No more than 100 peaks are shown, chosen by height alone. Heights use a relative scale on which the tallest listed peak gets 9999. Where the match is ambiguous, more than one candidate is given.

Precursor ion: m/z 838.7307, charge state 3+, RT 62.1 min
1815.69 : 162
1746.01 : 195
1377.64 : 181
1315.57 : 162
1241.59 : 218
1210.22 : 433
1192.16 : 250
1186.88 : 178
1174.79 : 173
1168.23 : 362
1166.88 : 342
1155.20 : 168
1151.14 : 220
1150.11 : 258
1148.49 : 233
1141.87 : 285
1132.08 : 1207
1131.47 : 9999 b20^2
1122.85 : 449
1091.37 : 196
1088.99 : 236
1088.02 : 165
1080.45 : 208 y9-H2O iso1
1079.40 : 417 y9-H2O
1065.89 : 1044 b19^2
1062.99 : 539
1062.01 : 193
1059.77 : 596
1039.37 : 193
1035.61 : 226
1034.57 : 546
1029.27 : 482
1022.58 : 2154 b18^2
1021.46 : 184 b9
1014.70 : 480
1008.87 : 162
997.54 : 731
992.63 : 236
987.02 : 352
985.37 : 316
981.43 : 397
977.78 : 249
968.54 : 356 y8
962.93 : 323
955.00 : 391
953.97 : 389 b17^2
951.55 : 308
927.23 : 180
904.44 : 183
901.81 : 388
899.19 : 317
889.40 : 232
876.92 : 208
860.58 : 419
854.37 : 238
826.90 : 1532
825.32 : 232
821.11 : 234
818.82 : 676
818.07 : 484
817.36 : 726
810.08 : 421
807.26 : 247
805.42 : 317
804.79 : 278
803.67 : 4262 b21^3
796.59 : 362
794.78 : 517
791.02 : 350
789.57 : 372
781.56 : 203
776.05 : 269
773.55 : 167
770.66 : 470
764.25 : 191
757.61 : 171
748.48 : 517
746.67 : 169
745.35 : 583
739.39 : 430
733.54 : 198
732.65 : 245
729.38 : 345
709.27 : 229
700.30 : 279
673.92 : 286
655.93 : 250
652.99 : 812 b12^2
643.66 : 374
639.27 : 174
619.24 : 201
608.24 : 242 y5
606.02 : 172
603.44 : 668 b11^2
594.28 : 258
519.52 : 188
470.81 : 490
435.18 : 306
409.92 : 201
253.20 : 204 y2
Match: LVADNHQQDLAVLESC[Carbamidomethyl]LHSMFS
Probability: 99%
Modifications: carbamidomethylation on C16
Chemical formula: C107H168N30O36S2
Share of listed intensity explained: 42%
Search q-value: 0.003
Protein: Predicted gene 1140 (Gm14692, A2BH01)
Position in protein: 208-229
Protein's organism: Mus musculus
Stretches of unproven order: L1-D9, L10-A11, L13-E14, S15-L17

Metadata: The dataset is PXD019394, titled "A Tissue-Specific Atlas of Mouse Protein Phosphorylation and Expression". The sample originates from Mus musculus. Sample details: run type: fraction series; material: testis; extract: phosphopeptides, SCX-IMAC enrichment; fraction: 10. The protein sample was treated with trypsin for digestion. Precursors were fragmented using CID; instrument: LTQ Orbitrap. Expect fragment mass errors of up to 0.5 m/z.